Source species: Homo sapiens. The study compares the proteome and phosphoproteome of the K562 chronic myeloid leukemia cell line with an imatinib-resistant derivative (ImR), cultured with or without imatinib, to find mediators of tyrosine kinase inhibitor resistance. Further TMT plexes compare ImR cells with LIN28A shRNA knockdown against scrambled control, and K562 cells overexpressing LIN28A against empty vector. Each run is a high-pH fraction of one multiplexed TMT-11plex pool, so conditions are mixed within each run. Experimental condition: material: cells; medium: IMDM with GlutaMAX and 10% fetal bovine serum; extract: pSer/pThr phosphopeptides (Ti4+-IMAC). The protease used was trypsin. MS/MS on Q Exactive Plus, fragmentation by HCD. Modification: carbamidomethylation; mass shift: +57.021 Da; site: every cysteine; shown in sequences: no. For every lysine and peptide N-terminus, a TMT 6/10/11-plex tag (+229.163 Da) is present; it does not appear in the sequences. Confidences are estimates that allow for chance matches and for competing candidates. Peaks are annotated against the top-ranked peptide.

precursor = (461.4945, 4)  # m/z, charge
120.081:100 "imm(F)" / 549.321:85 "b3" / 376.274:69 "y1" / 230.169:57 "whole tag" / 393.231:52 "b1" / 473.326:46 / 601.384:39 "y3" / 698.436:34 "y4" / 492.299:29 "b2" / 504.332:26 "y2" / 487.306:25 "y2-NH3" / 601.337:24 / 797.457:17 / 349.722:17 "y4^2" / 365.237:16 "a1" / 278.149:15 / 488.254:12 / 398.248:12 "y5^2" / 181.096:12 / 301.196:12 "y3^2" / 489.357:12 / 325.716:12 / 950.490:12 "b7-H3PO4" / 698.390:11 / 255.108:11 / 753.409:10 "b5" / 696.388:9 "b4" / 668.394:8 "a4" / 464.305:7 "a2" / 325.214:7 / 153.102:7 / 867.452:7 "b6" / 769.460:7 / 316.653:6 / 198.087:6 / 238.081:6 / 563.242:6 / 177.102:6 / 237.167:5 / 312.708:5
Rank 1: YVGFGNT[Phospho]PPPQK
Certainty: 99%
Mods: phosphorylation on T7 | Formula: C77[13C]8H130N17[15N]2O24P | Explained intensity: 73% | Bond coverage: 11 of 11 | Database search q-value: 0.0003 | Organism: Homo sapiens | Observed mass: 1841.949 Da